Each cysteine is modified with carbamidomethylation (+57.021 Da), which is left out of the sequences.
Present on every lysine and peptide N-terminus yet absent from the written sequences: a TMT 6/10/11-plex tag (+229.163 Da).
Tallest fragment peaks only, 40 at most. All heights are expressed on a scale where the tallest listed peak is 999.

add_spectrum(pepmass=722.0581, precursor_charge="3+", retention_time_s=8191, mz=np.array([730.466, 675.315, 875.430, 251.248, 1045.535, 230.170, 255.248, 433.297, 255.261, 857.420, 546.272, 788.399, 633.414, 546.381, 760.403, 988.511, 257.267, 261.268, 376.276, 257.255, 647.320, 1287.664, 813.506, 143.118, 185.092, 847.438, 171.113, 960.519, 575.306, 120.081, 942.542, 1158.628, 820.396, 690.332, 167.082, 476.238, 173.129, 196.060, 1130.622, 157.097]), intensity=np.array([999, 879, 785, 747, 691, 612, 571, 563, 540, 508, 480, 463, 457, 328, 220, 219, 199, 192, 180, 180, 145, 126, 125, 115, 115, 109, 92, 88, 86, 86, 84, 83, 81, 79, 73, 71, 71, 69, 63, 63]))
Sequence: SGGDELSLGLEM(ox)PSLGK
Probability: 99%
Chemical formula: C87[13C]8H160N20[15N]2O32S
Calculated mass: 2163.1499 Da
Mass error: +1.2 ppm
Backbone bonds with an ion: 13 of 16
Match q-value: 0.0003
From protein: VWFD domain-containing protein (MGAL_10B092382A, A0A8B6HNF8)
Precursor neutral mass: 2163.152 Da
Residues the ladder does not order: S1-D4
Fragment ions: 730.466 is y5, 675.315 is b5, 875.430 is b7, 1045.535 is b9, 230.170 is intact tag, 433.297 is y2, 857.420 is b7-H2O, 546.272 is b4, 788.399 is b6, 633.414 is y4, 546.381 is y3, 760.403 is a6, 988.511 is b8, 376.276 is y1, 647.320 is a5, 1287.664 is b11, 813.506 is y6-CH4SO, 143.118 is int LG-CO, 185.092 is int PS, 847.438 is a7, 171.113 is int LG, 960.519 is a8, 942.542 is y7-CH4SO, 1158.628 is b10, 167.082 is int PS-H2O, 1130.622 is a10, 157.097 is int PS-CO

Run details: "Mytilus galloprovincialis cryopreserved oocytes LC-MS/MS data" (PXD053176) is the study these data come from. Species sampled: Mytilus galloprovincialis. Recorded for this sample: material: oocytes; multiplexed conditions: seawater control, DMSO 1.5 M, ethylene glycol 1.5 M, each cryoprotectant with flash freezing or monitored slow freezing; fraction: 4. Proteolysis was carried out with trypsin. Instrument for these spectra: LTQ Orbitrap Elite.